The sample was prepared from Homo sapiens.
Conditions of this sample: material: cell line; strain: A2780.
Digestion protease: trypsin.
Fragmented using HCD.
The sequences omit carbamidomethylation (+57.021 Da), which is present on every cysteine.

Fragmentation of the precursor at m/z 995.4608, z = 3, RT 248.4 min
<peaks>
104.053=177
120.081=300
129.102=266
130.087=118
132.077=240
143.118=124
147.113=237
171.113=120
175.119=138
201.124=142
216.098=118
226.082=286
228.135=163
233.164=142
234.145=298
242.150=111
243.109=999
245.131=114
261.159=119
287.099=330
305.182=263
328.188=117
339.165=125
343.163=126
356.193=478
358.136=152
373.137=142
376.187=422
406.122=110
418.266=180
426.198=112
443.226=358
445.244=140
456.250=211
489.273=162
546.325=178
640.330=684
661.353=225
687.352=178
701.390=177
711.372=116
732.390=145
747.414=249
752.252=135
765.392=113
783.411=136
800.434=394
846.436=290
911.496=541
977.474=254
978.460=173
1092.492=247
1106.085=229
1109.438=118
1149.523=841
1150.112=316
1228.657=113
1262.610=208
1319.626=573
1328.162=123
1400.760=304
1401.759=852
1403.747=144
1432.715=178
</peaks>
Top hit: NQISPFISQMCN[+0.9840]MLGLGDMNADQLASK
Est. probability: 55%
Runners-up: NQISPFISQ[+0.9840]MCNMLGLGDMNADQLASK (prob. 35%); NQISPFISQMCNMLGLGDMNADQLASK picked at isotope +1 (prob. 5%)
Protein: ATPase GET3 (GET3, O43681); Location: 195-221
Identified fragments (best match):
* 243.11 = b_2
* 1149.52 = y_11
* 1319.63 = y_13
* 356.19 = b_3
* 800.43 = b_7
* 443.23 = b_4
* 120.08 = imm. F
* 234.15 = y_2
* 846.44 = y_8
* 226.08 = b_2-NH3
* 129.10 = y_1-H2O
* 305.18 = y_3
* 977.47 = y_9
* 1092.49 = y_10
* 147.11 = y_1
* 661.35 = y_6
* 1262.61 = y_12
* 418.27 = y_4
* 546.33 = y_5
* 1432.72 = y_14
* 687.35 = b_6
* 104.05 = imm. M
* 228.14 = GLG internal
* 732.39 = y_7
* 201.12 = y_4-NH3++
* 233.16 = FI-CO internal
* 445.24 = ISPF internal
* 783.41 = b_7-NH3
* 343.16 = GLGD internal
* 339.17 = b_3-NH3
* 143.12 = LG-CO internal
* 171.11 = LG internal
* 261.16 = FI internal
* 216.10 = SQ internal
* 130.09 = y_1-NH3
* 245.13 = PF internal
* 426.20 = b_4-NH3
* 242.15 = QI internal